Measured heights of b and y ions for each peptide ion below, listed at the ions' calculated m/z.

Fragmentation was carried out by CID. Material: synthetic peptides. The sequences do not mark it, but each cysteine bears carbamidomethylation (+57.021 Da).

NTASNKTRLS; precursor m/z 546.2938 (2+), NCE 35
-----
216.098 <8> [b2]
219.134 <6> [y2]
287.135 <2> [b3]
302.692 <2> [y5²⁺]
359.714 <1> [y6²⁺]
374.167 <1> [b4]
375.235 <5> [y3]
403.230 <2> [y7²⁺]
437.230 <23> [b8²⁺]
438.749 <13> [y8²⁺]
476.283 <14> [y4]
488.210 <3> [b5]
489.272 <16> [y9²⁺]
493.773 <100> [b9²⁺]
604.378 <6> [y5]
616.305 <1> [b6]
717.353 <2> [b7]
718.421 <7> [y6]
805.453 <13> [y7]
873.454 <11> [b8]
876.490 <8> [y8]
986.538 <3> [b9]
-----

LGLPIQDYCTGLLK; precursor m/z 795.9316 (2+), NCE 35
-----
260.197 <1> [y2]
430.302 <1> [y4]
494.334 <2> [b5]
531.350 <3> [y5]
622.392 <2> [b6]
654.337 <100> [y11²⁺]
691.381 <3> [y6]
710.879 <16> [y12²⁺]
737.419 <3> [b7]
739.390 <2> [y13²⁺]
854.444 <6> [y7]
900.483 <1> [b8]
969.471 <11> [y8]
1060.513 <1> [b9]
1097.530 <11> [y9]
1161.561 <3> [b10]
1210.614 <3> [y10]
1307.666 <11> [y11]
1331.666 <3> [b12]
1444.750 <3> [b13]
-----

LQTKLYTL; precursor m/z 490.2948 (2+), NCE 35
-----
233.150 <14> [y2]
242.150 <38> [b2]
343.198 <7> [b3]
396.213 <4> [y3]
424.747 <45> [b7²⁺]
433.753 <20> [y7²⁺]
584.377 <5> [b5]
637.392 <9> [y5]
738.440 <100> [y6]
747.440 <25> [b6]
848.488 <21> [b7]
866.498 <4> [y7]
-----

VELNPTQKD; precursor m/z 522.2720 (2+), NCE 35
-----
229.118 <77> [b2]
262.140 <17> [y2]
342.202 <25> [b3]
390.198 <5> [y3]
408.217 <23> [y7²⁺]
455.753 <10> [b8²⁺]
456.245 <62> [b4]
472.738 <2> [y8²⁺]
491.246 <6> [y4]
553.298 <1> [b5]
588.299 <80> [y5]
654.346 <5> [b6]
702.342 <63> [y6]
782.404 <26> [b7]
815.426 <100> [y7]
910.499 <2> [b8]
944.468 <7> [y8]
-----